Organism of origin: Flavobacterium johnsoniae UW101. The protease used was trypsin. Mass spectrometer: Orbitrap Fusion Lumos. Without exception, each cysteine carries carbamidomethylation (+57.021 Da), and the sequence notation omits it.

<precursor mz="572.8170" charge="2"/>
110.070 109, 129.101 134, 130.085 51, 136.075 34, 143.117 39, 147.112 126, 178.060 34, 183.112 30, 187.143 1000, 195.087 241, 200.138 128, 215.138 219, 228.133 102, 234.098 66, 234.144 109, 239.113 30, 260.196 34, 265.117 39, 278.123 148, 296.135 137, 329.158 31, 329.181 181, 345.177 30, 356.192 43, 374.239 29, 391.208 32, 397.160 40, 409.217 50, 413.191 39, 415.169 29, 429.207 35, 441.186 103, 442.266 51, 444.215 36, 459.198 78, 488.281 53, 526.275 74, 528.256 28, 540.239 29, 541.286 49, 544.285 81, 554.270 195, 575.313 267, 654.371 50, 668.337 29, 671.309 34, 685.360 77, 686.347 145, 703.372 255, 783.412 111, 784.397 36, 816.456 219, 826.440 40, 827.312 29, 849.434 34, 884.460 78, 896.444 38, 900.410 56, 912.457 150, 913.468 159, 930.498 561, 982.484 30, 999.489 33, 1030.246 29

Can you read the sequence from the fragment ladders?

From precursor m/z 572.8170 and charge 2+, the neutral mass comes to 1143.619 Da.

The y ions, taken from the C-terminus, build up from water plus a proton (19.018):
y1 147.112: +128.094 = K
y2 260.196: +113.084 = L/I
y3 374.239: +114.043 = N
y4 488.281: +114.042 = N
y5 575.313: +87.032 = S
y6 703.372: +128.059 = Q
y7 816.456: +113.084 = L/I
y8 930.498: +114.042 = N
Going from the last y ion to the whole peptide (MH+): 214.13 = tentatively L/I + T, order unknown

b ladder as read from the N-terminus, with a proton (1.007) as the base:
b2 215.138: +214.131 = tentatively L/I + T, order unknown
b3 329.181: +114.043 = N
b4 442.266: +113.085 = L/I

The steps fix (214.131 Da)NLQSNNLK, where a mass stands for residues that they leave open. Leu and Ile weigh the same, so both are written L.

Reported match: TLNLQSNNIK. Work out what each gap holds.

- TL: calculated 214.132, observed 214.131
Total: 1143.625 Da calculated, 1143.619 Da from the precursor.

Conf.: high
Explained peaks:
- a2, 187.143
- y8, 930.498
- y5, 575.313
- y6, 703.372
- y7, 816.456
- b2, 215.138
- b3, 329.181
- y8-NH3, 913.468
- y6-NH3, 686.347
- y1-H2O, 129.101
- int. LN-CO, 200.138
- y1, 147.112
- int. LN, 228.133
- y6-H2O, 685.360
- y4, 488.281
- b4, 442.266
- y1-NH3, 130.085
- int. NLQ, 356.192
- int. SNNI, 429.207
- y2, 260.196
- y3, 374.239